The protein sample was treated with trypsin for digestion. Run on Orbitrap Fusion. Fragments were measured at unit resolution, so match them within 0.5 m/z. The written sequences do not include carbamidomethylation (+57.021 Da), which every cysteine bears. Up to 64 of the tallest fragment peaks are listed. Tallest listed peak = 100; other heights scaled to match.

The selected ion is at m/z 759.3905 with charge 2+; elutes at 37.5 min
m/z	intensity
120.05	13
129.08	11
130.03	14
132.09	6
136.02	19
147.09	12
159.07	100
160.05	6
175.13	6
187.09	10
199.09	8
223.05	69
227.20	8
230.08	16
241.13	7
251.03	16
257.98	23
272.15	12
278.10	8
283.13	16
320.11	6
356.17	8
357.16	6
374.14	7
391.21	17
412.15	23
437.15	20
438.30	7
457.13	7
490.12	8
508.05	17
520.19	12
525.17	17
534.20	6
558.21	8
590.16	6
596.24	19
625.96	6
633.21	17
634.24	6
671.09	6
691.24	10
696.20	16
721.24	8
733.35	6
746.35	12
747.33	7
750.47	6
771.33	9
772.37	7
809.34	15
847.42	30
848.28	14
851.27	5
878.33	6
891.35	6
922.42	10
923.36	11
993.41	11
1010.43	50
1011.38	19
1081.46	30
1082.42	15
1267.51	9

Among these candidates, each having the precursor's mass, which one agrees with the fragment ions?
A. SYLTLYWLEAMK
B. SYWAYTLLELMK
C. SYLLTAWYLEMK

Answer: B
Matched ions (b and y): 5 for A, 16 for B and 6 for C.

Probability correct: 99%
Fragment assignments:
* 129.08 = y1-H2O+
* 130.03 = y1-NH3+
* 136.02 = immonium Y
* 147.09 = y1+
* 159.07 = immonium W
* 223.05 = a2+
* 251.03 = b2+
* 278.10 = y2+
* 374.14 = y3-NH3+
* 391.21 = y3+
* 437.15 = b3+
* 438.30 = b3+ M+1
* 490.12 = b4-H2O+
* 508.05 = b4+
* 520.19 = y4+
* 633.21 = y5+
* 671.09 = b5+
* 746.35 = y6+
* 747.33 = y6+ M+1
* 750.47 = p-H2O++
* 847.42 = y7+
* 848.28 = y7+ M+1
* 993.41 = y8-NH3+
* 1010.43 = y8+
* 1011.38 = y8+ M+1
* 1081.46 = y9+
* 1082.42 = y9+ M+1
* 1267.51 = y10+